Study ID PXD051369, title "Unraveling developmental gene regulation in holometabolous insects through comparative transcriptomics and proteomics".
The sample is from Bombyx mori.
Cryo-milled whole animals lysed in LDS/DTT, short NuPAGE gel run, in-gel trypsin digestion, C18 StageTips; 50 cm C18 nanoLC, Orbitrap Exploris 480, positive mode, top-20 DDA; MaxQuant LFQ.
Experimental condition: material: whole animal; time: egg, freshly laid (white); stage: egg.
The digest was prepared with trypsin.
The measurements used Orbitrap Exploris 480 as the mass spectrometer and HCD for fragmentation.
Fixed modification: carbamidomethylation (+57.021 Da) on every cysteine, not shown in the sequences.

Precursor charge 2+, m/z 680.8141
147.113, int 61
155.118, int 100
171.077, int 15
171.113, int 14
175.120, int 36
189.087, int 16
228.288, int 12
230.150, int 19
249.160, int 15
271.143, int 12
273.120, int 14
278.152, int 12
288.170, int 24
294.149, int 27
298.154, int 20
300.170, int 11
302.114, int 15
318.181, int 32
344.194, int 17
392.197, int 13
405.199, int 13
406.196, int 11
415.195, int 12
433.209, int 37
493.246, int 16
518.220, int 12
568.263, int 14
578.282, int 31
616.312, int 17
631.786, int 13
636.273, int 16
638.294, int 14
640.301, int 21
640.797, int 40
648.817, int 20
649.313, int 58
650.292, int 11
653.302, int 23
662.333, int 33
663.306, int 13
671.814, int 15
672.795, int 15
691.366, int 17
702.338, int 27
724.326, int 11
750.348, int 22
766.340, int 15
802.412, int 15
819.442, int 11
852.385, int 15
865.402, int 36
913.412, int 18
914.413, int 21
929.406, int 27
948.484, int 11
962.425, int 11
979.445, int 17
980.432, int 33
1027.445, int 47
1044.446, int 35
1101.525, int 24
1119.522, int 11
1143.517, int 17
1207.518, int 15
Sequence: [+26.0157]-KYNYGAETNM[+15.9949]K
Probability: 0.90
Alternatives: none found
Precursor error: +0.5 ppm
Intensity explained: 32%
Bond coverage: 7 of 10
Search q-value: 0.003
Protein match: Egg-specific protein (693022, Q17219)
Taxon: Bombyx mori
Neutral mass: 1359.614 Da
Labelled peaks: 147.113: y1, 155.118: b1, 230.150: y2-CH4SO, 294.149: y2, 300.170: b2-H2O, 318.181: b2, 344.194: y3-CH4SO, 415.195: b3-NH3, 648.817: precursor-CH4SO++, 671.814: precursor-H2O++, 702.338: y7-CH4SO, 766.340: y7, 852.385: b7, 865.402: y8-CH4SO, 929.406: y8, 979.445: y9-CH4SO